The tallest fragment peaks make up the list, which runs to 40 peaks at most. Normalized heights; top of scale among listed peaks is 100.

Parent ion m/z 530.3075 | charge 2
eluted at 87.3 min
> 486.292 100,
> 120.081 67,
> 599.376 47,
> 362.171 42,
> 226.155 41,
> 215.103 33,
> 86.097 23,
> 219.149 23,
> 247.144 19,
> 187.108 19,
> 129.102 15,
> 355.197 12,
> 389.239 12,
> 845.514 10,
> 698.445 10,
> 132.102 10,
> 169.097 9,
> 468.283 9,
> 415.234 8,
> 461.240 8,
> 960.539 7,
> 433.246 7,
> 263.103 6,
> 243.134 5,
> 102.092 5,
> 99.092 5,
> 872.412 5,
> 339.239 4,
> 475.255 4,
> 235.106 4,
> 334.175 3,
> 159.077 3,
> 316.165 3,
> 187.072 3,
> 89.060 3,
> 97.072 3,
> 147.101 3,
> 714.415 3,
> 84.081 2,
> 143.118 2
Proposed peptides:
- VDFVIPKEL - 99%
Modified residues: none
Molecular formula: C51H82N10O14
Backbone bonds with an ion: 7 of 8
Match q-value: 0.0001
Protein match: Cold shock domain-containing protein E1 (CSDE1, O75534)
Position in protein: 289-297
Species: Homo sapiens
Measured neutral mass: 1058.600 Da
Order not fixed by the main ion series: K7-E8
Ions assigned:
84.081  imm(K-NH3)
86.097  imm(L/I)
120.081  imm(F)
132.102  y1
187.108  a2
215.103  b2
219.149  internal FV-CO
226.155  internal PK
235.106  internal DF-CO
243.134  y2-H2O
247.144  internal FV
263.103  internal DF
334.175  a3
339.239  internal IPK
355.197  internal PKE
362.171  b3
389.239  y3
433.246  a4
461.240  b4
468.283  y4-H2O
475.255  internal DFVI
486.292  y4
599.376  y5
698.445  y6
845.514  y7
960.539  y8

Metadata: This sample is of Homo sapiens origin. HLA class I peptides immunopurified from 1x10^9 cells with W6/32 antibody, eluted with 1% TFA, 5 kDa filtered; Reprosil C18-Aqua capillary column, 180 min 7-40% acetonitrile gradient, Q Exactive Plus data-dependent MS/MS. Sample conditions: strain: HMy2.C1R transfected with HLA-B*40:02; material: B lymphoblastoid cells; extract: HLA class I-bound peptides (W6/32 immunoaffinity, acid elution). The peptides were measured without protease digestion. Fragmentation type: HCD.